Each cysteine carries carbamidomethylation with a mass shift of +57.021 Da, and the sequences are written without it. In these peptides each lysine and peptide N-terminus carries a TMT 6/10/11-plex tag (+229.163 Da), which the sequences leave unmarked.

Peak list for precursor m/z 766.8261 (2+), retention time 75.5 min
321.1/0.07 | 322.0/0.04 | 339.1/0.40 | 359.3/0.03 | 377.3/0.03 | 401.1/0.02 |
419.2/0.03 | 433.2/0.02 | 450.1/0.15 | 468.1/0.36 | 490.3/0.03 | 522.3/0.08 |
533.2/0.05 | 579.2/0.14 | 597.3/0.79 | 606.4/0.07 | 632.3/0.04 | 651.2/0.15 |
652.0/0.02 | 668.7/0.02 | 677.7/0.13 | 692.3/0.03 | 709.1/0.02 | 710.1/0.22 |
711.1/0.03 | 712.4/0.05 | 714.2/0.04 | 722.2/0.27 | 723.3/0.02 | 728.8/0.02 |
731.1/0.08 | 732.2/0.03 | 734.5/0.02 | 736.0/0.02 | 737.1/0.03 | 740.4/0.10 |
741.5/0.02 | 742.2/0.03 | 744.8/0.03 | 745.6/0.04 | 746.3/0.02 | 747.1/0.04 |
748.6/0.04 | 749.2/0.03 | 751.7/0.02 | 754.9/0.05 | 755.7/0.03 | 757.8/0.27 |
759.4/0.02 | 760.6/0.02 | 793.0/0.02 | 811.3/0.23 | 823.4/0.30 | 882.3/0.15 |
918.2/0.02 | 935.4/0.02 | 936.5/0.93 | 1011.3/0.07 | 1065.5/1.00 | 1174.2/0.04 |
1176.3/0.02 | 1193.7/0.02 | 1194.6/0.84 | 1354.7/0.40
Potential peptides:
1. EYEATLEECC, probability 99%
Modifications: only the fixed ones
Calculated mass: 1531.6374 Da
Precursor mass error: +0.2 ppm
Matched intensity: 83%
Bonds covered: 9 of 9
Protein match: Albumin (ALB, P02769)
Peptide ends: one end was not made by the enzyme
Residues whose order the peaks leave open: none
Marked peaks: 339.1 y2 +CC, 468.1 y3 +E, 597.3 y4 +E, 710.1 y5 +L, 811.3 y6 +T, 882.3 y7 +A, 1011.3 y8 +E, 359.3 b1 +E, 522.3 b2 +Y, 651.2 b3 +E, 722.2 b4 +A, 823.4 b5 +T, 936.5 b6 +L, 1065.5 b7 +E, 1194.6 b8 +E, 1354.7 b9 +C, 321.1 y2-H2O, 450.1 y3-H2O, 579.2 y4-H2O, 692.3 y5-H2O, 757.8 precursor-H2O(2+), 711.1 y5 13C, 723.3 b4 13C

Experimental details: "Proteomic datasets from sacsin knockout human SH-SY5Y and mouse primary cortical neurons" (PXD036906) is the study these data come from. The sample material stems from Mus musculus. Enzyme used for proteolysis: trypsin. Fragmentation was carried out by CID. Fragment m/z values are accurate only to about 0.5.